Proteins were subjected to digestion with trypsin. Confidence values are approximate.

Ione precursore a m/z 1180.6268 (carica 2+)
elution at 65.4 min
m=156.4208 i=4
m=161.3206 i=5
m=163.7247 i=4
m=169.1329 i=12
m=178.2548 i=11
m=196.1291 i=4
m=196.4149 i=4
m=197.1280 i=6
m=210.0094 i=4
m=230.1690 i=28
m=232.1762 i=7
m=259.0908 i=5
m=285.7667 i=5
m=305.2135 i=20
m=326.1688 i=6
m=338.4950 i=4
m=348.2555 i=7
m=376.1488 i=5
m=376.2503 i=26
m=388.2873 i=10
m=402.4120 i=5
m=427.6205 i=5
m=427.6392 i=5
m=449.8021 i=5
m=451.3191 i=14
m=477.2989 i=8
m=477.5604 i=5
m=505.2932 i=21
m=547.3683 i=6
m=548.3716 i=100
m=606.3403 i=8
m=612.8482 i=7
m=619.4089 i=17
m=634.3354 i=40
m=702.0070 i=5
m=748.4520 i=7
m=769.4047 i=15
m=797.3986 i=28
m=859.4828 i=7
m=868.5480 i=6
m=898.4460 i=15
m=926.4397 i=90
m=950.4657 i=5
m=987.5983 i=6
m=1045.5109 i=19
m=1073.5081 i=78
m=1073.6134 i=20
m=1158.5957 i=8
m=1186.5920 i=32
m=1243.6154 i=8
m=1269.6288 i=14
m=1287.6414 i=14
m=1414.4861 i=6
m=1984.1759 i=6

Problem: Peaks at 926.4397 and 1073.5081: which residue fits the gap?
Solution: The residue mass of phenylalanine (F) is 147.0684, which matches the gap of 147.0684.

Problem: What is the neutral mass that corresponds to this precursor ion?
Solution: Using (m/z − 1.00728) × 2, the mass is 2359.239 Da.

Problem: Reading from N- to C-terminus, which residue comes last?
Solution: K (lysine).

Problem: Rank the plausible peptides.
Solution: (tmtpro)-AEEYEFLTPVEEAPK(tmtpro) (0.99)

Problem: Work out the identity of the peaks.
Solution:
mz,ion
451.3191,y1
548.3716,y2
619.4089,y3
748.4520,y4
1073.6134,y7
376.2503,b1
505.2932,b2
634.3354,b3
797.3986,b4
926.4397,b5
1073.5081,b6
1186.5920,b7
1287.6414,b8
859.4828,y5-H2O
1269.6288,b8-H2O
348.2555,a1
477.2989,a2
606.3403,a3
769.4047,a4
898.4460,a5
1045.5109,a6
1158.5957,a7
169.1329,int. PV-CO
197.1280,int. PV
259.0908,int. EE
326.1688,int. PVE
305.2135,tag ion

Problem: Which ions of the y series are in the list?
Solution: y1, y2, y3, y4 and y7.

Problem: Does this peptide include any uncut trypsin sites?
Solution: No, none.

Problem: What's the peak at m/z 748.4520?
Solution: At m/z 748.4520: y4, corresponding to the last 4 residues (EAPK), charge 1+.